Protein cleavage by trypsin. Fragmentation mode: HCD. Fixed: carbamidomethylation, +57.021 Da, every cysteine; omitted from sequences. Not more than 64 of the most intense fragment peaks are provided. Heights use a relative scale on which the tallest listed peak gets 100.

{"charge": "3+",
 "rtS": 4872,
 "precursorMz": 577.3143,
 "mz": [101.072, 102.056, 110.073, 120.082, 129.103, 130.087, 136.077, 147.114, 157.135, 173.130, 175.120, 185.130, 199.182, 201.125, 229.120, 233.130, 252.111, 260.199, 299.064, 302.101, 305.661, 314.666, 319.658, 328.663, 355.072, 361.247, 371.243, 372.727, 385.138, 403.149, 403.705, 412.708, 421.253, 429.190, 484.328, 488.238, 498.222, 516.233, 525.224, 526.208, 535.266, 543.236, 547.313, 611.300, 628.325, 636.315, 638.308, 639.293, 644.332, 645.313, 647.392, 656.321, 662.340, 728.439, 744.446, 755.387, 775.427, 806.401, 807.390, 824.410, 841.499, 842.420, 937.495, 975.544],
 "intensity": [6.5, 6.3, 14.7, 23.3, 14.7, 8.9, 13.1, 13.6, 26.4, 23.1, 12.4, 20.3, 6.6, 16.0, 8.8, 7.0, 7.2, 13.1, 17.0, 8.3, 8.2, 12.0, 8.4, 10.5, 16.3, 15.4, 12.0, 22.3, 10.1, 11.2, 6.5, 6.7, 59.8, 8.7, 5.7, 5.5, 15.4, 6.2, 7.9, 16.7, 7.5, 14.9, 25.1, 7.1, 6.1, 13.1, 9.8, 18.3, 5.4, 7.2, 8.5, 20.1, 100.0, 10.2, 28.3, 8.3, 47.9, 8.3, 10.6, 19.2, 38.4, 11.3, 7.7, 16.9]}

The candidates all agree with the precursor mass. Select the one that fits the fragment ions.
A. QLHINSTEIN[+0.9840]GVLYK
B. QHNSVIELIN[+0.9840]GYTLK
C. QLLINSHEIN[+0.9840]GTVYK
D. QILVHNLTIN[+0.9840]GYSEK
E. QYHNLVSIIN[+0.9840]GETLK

Candidate E.

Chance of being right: 0.99
Matched peaks: 101.072 a_1, 102.056 imm E, 110.073 imm H, 129.103 y_1-18, 130.087 y_1-17, 136.077 imm Y, 147.114 y_1, 173.130 internal SI-28, 201.125 internal SI, 229.120 internal IN[+0.9840], 252.111 internal HN, 260.199 y_2, 302.101 internal N[+0.9840]GE, 319.658 b_5-18(2+), 328.663 b_5(2+), 361.247 y_3, 403.149 internal N[+0.9840]GET, 412.708 b_7-18(2+), 429.190 b_3, 525.224 b_4-18, 526.208 b_4-17, 543.236 b_4, 547.313 y_5, 628.325 a_5, 638.308 b_5-18, 639.293 b_5-17, 644.332 y_6-18, 645.313 y_6-17, 656.321 b_5, 662.340 y_6, 755.387 b_6, 775.427 y_7, 824.410 b_7-18, 842.420 b_7, 937.495 b_8-18, 975.544 y_9